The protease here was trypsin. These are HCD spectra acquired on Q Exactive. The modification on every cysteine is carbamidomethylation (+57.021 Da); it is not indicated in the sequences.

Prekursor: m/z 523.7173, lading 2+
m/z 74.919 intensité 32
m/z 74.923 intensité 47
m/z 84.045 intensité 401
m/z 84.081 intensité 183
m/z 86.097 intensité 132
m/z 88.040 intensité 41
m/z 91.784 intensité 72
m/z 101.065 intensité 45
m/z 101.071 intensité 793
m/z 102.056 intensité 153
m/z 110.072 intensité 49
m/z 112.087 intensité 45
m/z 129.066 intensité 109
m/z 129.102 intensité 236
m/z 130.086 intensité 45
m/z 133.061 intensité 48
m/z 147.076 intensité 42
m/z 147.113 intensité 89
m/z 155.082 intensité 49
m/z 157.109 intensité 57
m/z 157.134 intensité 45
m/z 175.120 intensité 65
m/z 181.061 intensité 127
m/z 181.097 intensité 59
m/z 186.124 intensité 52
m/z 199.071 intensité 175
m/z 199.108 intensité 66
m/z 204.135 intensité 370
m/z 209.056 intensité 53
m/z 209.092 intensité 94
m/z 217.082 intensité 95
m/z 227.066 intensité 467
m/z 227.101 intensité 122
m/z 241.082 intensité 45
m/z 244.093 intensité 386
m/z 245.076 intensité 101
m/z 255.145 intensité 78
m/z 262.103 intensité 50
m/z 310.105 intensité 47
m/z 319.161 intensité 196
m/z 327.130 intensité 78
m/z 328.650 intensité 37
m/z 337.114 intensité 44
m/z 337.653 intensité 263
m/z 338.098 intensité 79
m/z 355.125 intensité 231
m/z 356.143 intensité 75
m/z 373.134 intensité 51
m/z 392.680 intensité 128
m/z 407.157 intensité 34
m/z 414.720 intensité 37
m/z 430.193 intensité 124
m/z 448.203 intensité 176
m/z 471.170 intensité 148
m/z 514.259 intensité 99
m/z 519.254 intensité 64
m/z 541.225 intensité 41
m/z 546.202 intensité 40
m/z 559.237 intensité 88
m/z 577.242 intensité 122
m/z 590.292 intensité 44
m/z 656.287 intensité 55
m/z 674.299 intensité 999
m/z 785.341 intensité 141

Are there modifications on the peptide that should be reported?
No modification to report.

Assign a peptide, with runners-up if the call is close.
EDQPEEDGK, 0.99

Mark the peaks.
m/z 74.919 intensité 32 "?"
m/z 74.923 intensité 47 "?"
m/z 84.045 intensité 401 "imm. E-H2O"
m/z 84.081 intensité 183 "imm. K-NH3"
m/z 86.097 intensité 132 "?"
m/z 88.040 intensité 41 "imm. D"
m/z 91.784 intensité 72 "?"
m/z 101.065 intensité 45 "?"
m/z 101.071 intensité 793 "imm. Q"
m/z 102.056 intensité 153 "a1"
m/z 110.072 intensité 49 "?"
m/z 112.087 intensité 45 "?"
m/z 129.066 intensité 109 "?"
m/z 129.102 intensité 236 "y1-H2O"
m/z 130.086 intensité 45 "y1-NH3"
m/z 133.061 intensité 48 "?"
m/z 147.076 intensité 42 "?"
m/z 147.113 intensité 89 "y1"
m/z 155.082 intensité 49 "?"
m/z 157.109 intensité 57 "?"
m/z 157.134 intensité 45 "?"
m/z 175.120 intensité 65 "?"
m/z 181.061 intensité 127 "?"
m/z 181.097 intensité 59 "?"
m/z 186.124 intensité 52 "y2-H2O"
m/z 199.071 intensité 175 "?"
m/z 199.108 intensité 66 "internal PE-CO"
m/z 204.135 intensité 370 "y2"
m/z 209.056 intensité 53 "?"
m/z 209.092 intensité 94 "internal PE-H2O"
m/z 217.082 intensité 95 "a2"
m/z 227.066 intensité 467 "b2-H2O"
m/z 227.101 intensité 122 "internal PE"
m/z 241.082 intensité 45 "?"
m/z 244.093 intensité 386 "internal DQ"
m/z 245.076 intensité 101 "b2"
m/z 255.145 intensité 78 "?"
m/z 262.103 intensité 50 "?"
m/z 310.105 intensité 47 "?"
m/z 319.161 intensité 196 "y3"
m/z 327.130 intensité 78 "?"
m/z 328.650 intensité 37 "y6-H2O 2+"
m/z 337.114 intensité 44 "?"
m/z 337.653 intensité 263 "y6 2+"
m/z 338.098 intensité 79 "?"
m/z 355.125 intensité 231 "b3-H2O"
m/z 356.143 intensité 75 "internal PEE"
m/z 373.134 intensité 51 "b3"
m/z 392.680 intensité 128 "y7-H2O 2+"
m/z 407.157 intensité 34 "?"
m/z 414.720 intensité 37 "?"
m/z 430.193 intensité 124 "y4-H2O"
m/z 448.203 intensité 176 "y4"
m/z 471.170 intensité 148 "internal PEED"
m/z 514.259 intensité 99 "?"
m/z 519.254 intensité 64 "?"
m/z 541.225 intensité 41 "?"
m/z 546.202 intensité 40 "?"
m/z 559.237 intensité 88 "y5-H2O"
m/z 577.242 intensité 122 "y5"
m/z 590.292 intensité 44 "?"
m/z 656.287 intensité 55 "y6-H2O"
m/z 674.299 intensité 999 "y6"
m/z 785.341 intensité 141 "y7-NH3"